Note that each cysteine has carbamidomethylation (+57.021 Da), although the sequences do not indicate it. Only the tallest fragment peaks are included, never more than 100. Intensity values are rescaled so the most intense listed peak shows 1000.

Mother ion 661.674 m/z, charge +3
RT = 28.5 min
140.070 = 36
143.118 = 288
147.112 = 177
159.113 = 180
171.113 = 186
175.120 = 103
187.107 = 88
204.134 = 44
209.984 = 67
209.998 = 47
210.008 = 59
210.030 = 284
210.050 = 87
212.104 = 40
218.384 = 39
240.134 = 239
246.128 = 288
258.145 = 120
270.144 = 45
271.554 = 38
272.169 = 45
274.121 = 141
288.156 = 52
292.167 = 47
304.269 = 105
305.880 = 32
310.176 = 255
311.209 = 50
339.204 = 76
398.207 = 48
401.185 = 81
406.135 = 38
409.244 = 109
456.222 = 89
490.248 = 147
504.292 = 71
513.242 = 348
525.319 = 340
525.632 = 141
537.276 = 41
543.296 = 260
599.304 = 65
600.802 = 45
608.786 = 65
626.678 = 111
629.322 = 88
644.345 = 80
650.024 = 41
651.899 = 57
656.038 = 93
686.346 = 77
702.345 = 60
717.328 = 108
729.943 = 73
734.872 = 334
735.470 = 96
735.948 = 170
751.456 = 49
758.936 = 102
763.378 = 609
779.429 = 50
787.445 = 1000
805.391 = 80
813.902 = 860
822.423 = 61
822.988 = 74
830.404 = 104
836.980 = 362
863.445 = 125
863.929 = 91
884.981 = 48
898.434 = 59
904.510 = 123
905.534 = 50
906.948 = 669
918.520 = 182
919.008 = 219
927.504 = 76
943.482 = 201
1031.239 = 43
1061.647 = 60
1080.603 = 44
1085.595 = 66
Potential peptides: {"AVSVTGPNGDFVQGEPRPR": "very high"}
Modified residues: none | Elemental formula: C85H135N27O28 | Calculated mass: 1981.9970 Da | Share of listed intensity explained: 40% | Bonds covered: 12 of 18 | Protein match: Cold-shock DNA-binding domain-containing protein (TGGT1_320600, S7VSL4) | Taxon: Toxoplasma gondii | Neutral mass: 1982.000 Da
Assigned peaks: 143.118 is a2 | 171.113 is b2 | 175.120 is y1 | 240.134 is b3-18 | 258.145 is b3 | 270.144 is int SVT-18 | 272.169 is y2 | 288.156 is int SVT | 339.204 is b4-18 | 525.319 is y4 | 543.296 is y9(2+) | 600.802 is y10(2+) | 629.322 is y11(2+) | 686.346 is y12(2+) | 734.872 is y13(2+) | 763.378 is y14(2+) | 805.391 is y15-17(2+) | 813.902 is y15(2+) | 822.423 is y7-17 | 863.445 is y16(2+) | 898.434 is b10 | 906.948 is y17(2+) | 1085.595 is y9

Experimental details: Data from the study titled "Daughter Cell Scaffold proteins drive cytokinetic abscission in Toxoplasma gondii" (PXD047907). Material from Toxoplasma gondii GT1 was analysed. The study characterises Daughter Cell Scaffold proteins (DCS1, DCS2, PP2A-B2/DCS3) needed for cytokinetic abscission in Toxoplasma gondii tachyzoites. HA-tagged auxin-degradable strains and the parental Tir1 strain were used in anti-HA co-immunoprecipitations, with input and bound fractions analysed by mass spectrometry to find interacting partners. Sample conditions: material: tachyzoites. Protein cleavage by trypsin. Spectra from Q Exactive.